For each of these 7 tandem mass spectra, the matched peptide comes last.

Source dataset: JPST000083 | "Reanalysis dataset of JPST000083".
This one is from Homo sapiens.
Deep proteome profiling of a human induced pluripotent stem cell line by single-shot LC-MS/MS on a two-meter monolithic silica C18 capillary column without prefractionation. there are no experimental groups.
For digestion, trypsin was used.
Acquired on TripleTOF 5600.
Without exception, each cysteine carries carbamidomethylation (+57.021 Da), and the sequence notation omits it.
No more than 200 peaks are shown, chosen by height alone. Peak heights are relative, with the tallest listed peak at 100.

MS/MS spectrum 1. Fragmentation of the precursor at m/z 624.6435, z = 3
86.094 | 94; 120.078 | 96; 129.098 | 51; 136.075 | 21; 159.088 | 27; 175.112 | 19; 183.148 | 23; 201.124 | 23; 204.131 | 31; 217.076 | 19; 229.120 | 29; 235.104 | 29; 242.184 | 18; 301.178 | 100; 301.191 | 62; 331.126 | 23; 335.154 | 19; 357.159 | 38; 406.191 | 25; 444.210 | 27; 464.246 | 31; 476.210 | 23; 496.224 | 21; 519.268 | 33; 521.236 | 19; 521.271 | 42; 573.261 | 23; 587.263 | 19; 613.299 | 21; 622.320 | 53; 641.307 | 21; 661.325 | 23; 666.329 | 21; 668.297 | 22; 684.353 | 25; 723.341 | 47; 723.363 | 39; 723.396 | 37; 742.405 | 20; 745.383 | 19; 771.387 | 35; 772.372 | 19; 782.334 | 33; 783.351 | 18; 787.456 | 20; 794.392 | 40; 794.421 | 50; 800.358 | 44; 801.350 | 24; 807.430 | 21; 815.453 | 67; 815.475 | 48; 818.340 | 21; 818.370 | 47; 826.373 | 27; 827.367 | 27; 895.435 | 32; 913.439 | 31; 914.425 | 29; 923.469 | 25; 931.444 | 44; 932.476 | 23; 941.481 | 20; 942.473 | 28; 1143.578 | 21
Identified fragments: y2 +GK (204.131); y3 +P (301.191); y4 +Y (464.246); y5 +G (521.271); y6 +T (622.320); y7 +T (723.363); y8 +A (794.392); y9 +F (941.481); b7 (818.370); b8 +L (931.444); y9-H2O (923.469); y10-NH3^2 (519.268); b3-H2O (357.159); b7-H2O (800.358); b7-NH3 (801.350); b8-H2O (913.439); b8-NH3 (914.425); internal SEN (331.126); internal ISEN (444.210); immonium L/I (86.094); immonium F (120.078); immonium Y (136.075); immonium W (159.088)
Top candidate: WSTISENLFATTGYPGK
Probability: 99%
Explained intensity: 43%
Protein match: Nucleoporin Nup37 (NUP37, Q8NFH4)
Location: 259-275

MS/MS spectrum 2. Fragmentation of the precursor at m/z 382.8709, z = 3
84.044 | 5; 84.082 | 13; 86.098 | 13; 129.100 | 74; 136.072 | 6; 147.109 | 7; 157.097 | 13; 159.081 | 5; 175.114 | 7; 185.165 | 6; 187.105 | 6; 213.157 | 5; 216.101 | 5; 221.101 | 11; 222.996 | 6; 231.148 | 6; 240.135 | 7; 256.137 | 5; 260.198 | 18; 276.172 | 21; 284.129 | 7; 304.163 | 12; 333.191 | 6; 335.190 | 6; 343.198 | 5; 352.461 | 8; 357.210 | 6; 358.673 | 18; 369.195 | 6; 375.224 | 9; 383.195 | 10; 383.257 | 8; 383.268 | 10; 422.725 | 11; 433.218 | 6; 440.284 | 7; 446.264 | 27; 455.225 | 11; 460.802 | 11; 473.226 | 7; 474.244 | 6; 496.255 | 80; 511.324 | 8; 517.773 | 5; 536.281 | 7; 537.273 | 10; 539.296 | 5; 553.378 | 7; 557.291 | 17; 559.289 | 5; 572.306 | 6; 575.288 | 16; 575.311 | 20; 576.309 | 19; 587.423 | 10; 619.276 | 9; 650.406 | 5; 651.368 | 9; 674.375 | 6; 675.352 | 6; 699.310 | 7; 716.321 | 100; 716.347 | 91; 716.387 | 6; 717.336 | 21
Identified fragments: y2 +LK (260.198); y3 +D (375.224); y4 +A (446.264); y5 +E (575.311); y6 +V (674.375); b6 (572.306); y3-H2O (357.210); y5-H2O (557.291); b3-H2O (240.135); b5-H2O (455.225); immonium E-H2O (84.044); immonium K-NH3 (84.082); immonium L/I (86.098)
Top candidate: ASVSQVEADLK
Probability: 99%
Explained intensity: 17%
Protein match: Cytoskeleton-associated protein 4 (CKAP4, Q07065)
Location: 541-551

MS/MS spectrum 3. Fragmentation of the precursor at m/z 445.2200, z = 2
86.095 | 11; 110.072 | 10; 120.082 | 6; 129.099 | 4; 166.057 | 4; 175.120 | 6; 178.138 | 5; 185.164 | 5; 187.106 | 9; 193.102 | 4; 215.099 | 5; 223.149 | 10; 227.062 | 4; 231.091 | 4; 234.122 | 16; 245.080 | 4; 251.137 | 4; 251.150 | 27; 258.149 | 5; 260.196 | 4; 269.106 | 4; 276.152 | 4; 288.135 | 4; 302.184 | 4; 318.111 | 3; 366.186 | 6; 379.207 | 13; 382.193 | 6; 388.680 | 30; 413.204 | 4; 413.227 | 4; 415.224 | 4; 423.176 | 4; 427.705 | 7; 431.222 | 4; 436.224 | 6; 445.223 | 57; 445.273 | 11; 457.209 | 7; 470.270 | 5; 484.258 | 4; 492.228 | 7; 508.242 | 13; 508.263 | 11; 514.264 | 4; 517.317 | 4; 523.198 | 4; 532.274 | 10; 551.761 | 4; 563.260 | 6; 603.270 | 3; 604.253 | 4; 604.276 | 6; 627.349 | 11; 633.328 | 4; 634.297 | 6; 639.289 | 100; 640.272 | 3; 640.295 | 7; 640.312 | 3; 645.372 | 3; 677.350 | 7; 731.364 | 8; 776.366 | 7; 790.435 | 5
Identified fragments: y1 +R (175.120); y3 +GF (379.207); y4 +E (508.242); y5 +M (639.289); y6 +H (776.366); y6^2 (388.680); b2 +LH (251.150); b3 +M (382.193); precursor-H2O^2 (436.224); precursor^2 (445.223); internal HM (269.106); internal MEG (318.111); immonium L/I (86.095); immonium H (110.072); immonium F (120.082); y5 isotope (640.295)
Top candidate: LHMEGFR
Probability: 99%
Explained intensity: 53%
Protein match: Protein lin-28 homolog A (LIN28A, Q9H9Z2)
Location: 79-85

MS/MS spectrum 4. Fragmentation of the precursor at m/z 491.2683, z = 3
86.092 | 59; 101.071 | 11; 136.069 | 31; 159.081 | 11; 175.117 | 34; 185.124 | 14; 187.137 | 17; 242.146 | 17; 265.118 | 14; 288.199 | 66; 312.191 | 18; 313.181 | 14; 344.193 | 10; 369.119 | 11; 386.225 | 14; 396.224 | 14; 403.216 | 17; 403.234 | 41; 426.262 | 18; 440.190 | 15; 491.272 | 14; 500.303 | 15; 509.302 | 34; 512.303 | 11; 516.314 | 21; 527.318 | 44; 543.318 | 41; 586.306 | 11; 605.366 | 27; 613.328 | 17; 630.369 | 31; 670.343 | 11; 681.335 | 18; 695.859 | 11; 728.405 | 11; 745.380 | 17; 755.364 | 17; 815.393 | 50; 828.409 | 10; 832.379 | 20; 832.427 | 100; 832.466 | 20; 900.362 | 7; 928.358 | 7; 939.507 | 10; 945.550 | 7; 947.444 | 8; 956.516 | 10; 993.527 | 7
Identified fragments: y1 +R (175.117); y2 +L (288.199); y3 +D (403.234); y4 +L (516.314); y5 +N (630.369); y6 +D (745.380); y7 +S (832.427); b5 (527.318); b9 (956.516); y5-NH3 (613.328); y7-NH3 (815.393); b5-H2O (509.302); precursor^3 (491.272); immonium Q (101.071)
Top candidate: LAIQTISDNLDLR
Probability: 99%
Explained intensity: 47%
Protein match: Poly(A) polymerase gamma (PAPOLG, Q9BWT3)
Location: 172-184

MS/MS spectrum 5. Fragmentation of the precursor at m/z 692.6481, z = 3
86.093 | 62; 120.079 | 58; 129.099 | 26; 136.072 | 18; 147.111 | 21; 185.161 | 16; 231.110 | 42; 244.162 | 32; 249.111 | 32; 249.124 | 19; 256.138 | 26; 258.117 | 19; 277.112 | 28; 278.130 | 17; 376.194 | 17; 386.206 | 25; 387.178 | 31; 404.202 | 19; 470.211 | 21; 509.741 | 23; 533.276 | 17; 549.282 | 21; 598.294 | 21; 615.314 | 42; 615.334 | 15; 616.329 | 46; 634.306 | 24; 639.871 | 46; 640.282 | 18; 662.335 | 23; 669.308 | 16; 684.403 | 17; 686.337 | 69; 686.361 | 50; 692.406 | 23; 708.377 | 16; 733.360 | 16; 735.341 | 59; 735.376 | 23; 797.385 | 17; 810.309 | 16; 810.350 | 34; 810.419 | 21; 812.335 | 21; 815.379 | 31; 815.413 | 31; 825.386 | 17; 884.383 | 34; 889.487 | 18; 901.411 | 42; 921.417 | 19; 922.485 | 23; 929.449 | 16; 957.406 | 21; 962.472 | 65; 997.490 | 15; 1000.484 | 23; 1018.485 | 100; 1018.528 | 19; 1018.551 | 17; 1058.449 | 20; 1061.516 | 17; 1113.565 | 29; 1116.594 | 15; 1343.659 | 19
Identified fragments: y1 +K (147.111); y5 (634.306); y6 +T (735.341); y7 +W (921.417); y8 +P (1018.485); y8^2 (509.741); b2 +FE (277.112); b8 (957.406); b9 +T (1058.449); y3-H2O (386.206); y8-H2O (1000.484); a2 (249.124); immonium F (120.079)
Top candidate: FEGPYTDFTPWTTEEQK
Probability: 90%
Explained intensity: 24%
Protein match: DnaJ homolog subfamily C member 2 (DNAJC2, Q99543)
Location: 544-560

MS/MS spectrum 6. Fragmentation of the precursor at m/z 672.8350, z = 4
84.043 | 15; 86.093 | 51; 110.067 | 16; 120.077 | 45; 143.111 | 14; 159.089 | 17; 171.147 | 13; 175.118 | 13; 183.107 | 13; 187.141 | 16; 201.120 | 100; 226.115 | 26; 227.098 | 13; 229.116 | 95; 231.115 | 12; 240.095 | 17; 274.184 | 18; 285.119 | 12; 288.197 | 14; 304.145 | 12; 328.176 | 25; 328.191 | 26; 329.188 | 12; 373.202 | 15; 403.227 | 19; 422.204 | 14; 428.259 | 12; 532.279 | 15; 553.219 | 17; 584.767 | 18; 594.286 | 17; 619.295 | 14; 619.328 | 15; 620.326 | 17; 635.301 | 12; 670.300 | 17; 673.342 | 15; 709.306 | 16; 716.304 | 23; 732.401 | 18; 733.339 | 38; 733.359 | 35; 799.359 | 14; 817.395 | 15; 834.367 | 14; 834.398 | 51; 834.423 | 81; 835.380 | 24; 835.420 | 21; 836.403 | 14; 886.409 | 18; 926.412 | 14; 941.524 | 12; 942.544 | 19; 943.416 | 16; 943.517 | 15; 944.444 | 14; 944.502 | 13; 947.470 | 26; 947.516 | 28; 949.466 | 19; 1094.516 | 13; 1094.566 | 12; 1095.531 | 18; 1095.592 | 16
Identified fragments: y1 +R (175.118); y2 +V (274.184); y3 +E (403.227); y4 +E (532.279); y5 +S (619.295); y6 +N (733.339); y7 +T (834.398); y8 +I (947.470); y9 +F (1094.566); b2 +DL (229.116); b3 +V (328.191); y6-NH3 (716.304); a2 (201.120); internal PEKWEE (799.359); immonium E-H2O (84.043); immonium W (159.089)
Top candidate: DLVVPEKWEESGPQFITNSEEVR
Probability: 99%
Explained intensity: 35%
Protein match: Mitotic spindle assembly checkpoint protein MAD2A (MAD2L1, Q13257)
Location: 160-182

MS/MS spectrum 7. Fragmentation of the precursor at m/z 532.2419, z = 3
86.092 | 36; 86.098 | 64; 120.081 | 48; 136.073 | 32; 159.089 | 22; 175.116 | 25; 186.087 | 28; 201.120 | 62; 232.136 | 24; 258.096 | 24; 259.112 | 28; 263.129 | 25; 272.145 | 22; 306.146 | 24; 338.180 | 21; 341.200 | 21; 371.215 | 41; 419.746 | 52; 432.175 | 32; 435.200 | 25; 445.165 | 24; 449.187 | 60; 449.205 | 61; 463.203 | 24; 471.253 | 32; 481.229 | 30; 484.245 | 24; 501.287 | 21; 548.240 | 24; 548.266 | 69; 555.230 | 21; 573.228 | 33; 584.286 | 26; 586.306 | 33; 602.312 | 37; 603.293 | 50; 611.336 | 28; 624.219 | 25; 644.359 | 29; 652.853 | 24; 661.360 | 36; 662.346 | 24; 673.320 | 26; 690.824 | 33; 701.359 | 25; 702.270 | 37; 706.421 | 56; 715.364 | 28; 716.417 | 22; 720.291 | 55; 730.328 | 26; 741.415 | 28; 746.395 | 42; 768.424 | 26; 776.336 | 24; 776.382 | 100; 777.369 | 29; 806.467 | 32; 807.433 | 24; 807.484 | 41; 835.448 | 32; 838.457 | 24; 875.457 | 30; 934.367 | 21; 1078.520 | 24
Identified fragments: y1 +R (175.116); y3 +NC (449.187); y4 +V (548.266); y5 +L (661.360); y6 +D (776.382); y7 +V (875.457); b6 (720.291); b8 +VD (934.367); y3-NH3 (432.175); b2-H2O (259.112); b4-H2O (445.165); b5-H2O (573.228); b6-H2O (702.270); a3 (306.146); immonium L/I (86.098); immonium F (120.081)
Top candidate: EFGEQEVDLVNCR
Probability: 99%
Explained intensity: 32%
Protein match: Lysine-specific demethylase 3A (KDM3A, Q9Y4C1)
Location: 998-1010